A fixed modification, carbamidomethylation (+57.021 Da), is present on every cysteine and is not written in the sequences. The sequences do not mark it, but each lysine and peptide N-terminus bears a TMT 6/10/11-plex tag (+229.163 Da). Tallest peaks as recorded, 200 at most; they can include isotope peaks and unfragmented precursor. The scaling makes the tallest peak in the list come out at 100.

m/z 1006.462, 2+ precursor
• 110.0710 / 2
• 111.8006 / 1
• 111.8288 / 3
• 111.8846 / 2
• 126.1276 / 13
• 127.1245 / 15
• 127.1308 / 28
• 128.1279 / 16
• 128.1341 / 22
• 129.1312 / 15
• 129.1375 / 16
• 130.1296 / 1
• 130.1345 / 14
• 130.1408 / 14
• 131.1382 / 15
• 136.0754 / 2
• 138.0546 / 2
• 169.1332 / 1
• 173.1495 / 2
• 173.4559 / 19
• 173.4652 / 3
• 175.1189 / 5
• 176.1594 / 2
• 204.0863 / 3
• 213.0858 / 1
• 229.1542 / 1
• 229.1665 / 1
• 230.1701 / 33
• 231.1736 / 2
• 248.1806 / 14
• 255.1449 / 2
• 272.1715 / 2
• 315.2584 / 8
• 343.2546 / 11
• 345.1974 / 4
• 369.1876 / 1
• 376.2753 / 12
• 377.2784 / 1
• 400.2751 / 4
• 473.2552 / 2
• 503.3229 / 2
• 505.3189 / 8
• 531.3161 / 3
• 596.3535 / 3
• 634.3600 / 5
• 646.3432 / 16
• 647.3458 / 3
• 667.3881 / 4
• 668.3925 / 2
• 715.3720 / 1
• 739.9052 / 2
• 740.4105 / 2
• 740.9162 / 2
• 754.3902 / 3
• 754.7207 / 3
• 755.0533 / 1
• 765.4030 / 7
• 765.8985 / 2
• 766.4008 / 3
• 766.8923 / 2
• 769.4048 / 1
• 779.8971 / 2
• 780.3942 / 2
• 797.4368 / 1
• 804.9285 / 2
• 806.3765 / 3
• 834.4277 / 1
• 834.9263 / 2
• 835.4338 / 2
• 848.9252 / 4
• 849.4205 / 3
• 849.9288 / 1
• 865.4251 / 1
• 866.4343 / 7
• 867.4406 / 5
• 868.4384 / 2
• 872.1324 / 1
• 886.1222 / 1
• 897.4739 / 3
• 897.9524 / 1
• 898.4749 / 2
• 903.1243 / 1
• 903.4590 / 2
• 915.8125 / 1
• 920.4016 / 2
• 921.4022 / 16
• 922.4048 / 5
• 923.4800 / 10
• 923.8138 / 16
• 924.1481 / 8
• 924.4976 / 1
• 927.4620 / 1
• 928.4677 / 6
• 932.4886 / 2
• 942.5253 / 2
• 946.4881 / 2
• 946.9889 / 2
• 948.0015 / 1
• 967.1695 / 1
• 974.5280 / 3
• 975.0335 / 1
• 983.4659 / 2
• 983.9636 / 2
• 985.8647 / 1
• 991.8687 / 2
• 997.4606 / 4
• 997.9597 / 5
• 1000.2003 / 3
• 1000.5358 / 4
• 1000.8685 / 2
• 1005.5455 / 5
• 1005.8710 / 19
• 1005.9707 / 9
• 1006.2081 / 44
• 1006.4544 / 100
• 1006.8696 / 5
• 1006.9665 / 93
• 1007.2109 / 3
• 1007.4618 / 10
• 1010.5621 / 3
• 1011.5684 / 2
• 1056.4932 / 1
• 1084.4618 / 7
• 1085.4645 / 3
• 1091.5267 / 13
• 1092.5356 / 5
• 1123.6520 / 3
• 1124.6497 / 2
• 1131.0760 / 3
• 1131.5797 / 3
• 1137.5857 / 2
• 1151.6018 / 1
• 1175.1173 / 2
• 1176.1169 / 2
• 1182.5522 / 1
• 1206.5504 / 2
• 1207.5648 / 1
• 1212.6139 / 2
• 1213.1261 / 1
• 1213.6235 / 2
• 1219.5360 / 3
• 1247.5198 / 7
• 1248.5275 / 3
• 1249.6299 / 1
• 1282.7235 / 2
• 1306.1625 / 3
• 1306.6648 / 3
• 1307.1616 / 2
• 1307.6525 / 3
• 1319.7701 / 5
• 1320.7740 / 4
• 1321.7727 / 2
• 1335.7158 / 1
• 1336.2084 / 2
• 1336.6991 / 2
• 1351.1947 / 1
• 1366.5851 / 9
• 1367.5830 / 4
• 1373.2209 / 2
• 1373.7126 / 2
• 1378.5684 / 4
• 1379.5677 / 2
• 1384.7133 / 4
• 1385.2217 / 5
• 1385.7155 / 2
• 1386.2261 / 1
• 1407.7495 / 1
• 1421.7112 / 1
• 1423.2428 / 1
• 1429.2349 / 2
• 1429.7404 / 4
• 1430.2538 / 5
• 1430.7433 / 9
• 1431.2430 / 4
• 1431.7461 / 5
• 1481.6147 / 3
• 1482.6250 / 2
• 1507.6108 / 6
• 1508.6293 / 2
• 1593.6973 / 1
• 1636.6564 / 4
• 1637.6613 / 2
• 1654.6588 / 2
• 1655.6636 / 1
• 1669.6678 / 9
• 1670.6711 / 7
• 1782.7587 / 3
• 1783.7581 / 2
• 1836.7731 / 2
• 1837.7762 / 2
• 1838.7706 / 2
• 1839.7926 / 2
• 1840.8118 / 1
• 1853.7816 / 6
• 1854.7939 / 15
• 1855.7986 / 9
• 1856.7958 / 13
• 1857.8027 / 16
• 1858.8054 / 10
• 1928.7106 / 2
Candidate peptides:
  IGMN(deam)CDYYMEEK 99%
PTMs: deamidation on N4; Share of listed intensity explained: 37%; From protein: T-complex protein 11 homolog (TCP11, Q8WWU5); Taxon: Homo sapiens; Order taken from the database: none
Annotation:
376.2753 → y1
505.3189 → y2
634.3600 → y3
765.4030 → y4
928.4677 → y5
1091.5267 → y6
1206.5504 → y7
1366.5851 → y8
1481.6147 → y9
1669.6678 → y11
343.2546 → b1
400.2751 → b2
531.3161 → b3
646.3432 → b4
806.3765 → b5
921.4022 → b6
1084.4618 → b7
1247.5198 → b8
1378.5684 → b9
1507.6108 → b10
1636.6564 → b11
315.2584 → a1
503.3229 → a3
1219.5360 → a8
997.4606 → precursor-H2O++
136.0754 → imm. Y
230.1701 → whole tag
126.1276 → tag reporter
127.1245 → tag reporter
127.1308 → tag reporter
128.1279 → tag reporter
128.1341 → tag reporter
129.1312 → tag reporter
129.1375 → tag reporter
130.1296 → tag reporter
130.1345 → tag reporter
130.1408 → tag reporter
131.1382 → tag reporter
231.1736 → whole tag isotope
377.2784 → y1 isotope
647.3458 → b4 isotope
766.4008 → y4 isotope
922.4048 → b6 isotope
997.9597 → precursor-H2O++ isotope
1085.4645 → b7 isotope
1092.5356 → y6 isotope
1248.5275 → b8 isotope
1367.5830 → y8 isotope
1379.5677 → b9 isotope
1482.6250 → y9 isotope
1637.6613 → b11 isotope
1670.6711 → y11 isotope

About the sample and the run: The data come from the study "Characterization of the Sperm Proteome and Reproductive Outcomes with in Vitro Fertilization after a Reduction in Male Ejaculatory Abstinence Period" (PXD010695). The biological source of the sample is Homo sapiens. Sample conditions: material: sperm from semen; clinical group: normal. Proteolysis: trypsin. The instrument in this experiment was Orbitrap Fusion; ions were fragmented by HCD.